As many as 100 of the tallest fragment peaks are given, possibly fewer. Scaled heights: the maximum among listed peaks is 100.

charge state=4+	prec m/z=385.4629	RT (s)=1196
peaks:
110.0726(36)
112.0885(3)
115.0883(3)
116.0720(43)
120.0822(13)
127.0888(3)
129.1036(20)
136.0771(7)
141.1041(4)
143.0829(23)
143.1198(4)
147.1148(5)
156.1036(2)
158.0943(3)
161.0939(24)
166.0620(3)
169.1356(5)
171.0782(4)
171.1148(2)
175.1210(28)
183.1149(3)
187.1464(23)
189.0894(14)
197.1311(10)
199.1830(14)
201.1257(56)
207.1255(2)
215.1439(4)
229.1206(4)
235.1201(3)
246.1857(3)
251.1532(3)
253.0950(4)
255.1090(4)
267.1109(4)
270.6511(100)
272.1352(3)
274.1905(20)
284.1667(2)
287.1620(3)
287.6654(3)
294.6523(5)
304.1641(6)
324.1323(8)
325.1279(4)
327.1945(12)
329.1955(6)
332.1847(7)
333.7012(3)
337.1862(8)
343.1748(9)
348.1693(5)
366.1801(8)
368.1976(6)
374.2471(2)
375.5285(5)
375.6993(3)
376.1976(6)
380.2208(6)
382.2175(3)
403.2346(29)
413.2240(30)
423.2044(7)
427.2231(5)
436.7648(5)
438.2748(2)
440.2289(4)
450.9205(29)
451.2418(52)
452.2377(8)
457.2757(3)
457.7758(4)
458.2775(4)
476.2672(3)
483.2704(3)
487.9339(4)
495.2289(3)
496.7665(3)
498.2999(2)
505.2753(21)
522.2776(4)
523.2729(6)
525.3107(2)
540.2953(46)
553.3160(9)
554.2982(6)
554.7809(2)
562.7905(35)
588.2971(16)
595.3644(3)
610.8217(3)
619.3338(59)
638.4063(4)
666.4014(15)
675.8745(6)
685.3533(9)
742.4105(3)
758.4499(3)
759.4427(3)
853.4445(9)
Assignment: STLIDRPAPHFER [0.99]
Backbone bonds with an ion: 10 of 12; Protein: Band 4.1-like protein 2 (EPB41L2, O43491); Organism: Homo sapiens; Measured neutral mass: 1537.822 Da; Residues whose order the peaks leave open: S1-T2, P7-A8
Fragment annotation:
110.0726: imm. H
112.0885: imm. R-17
120.0822: imm. F
158.0943: y1-17
161.0939: a2
171.0782: b2-18
175.1210: y1
189.0894: b2
229.1206: y5^3
284.1667: b3-18
294.6523: y4^2
304.1641: y2
337.1862: y8^3
343.1748: y5^2
375.5285: y9^3
413.2240: y10^3
427.2231: y7^2
440.2289: DRPA internal
450.9205: y11^3
451.2418: y3
476.2672: b9^2
496.7665: y8-17^2
505.2753: y8^2
562.7905: y9^2
588.2971: y4
610.8217: y10-17^2
619.3338: y10^2
675.8745: y11^2
685.3533: y5
853.4445: y7

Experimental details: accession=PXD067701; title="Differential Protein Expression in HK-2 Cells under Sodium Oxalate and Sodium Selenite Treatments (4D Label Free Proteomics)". Sample organism: Homo sapiens. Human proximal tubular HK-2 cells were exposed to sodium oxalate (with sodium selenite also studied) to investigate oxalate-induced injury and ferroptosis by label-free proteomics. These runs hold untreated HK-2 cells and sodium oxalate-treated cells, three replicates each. Digestion protease: trypsin. Spectra were acquired by HCD fragmentation; the instrument was Q Exactive.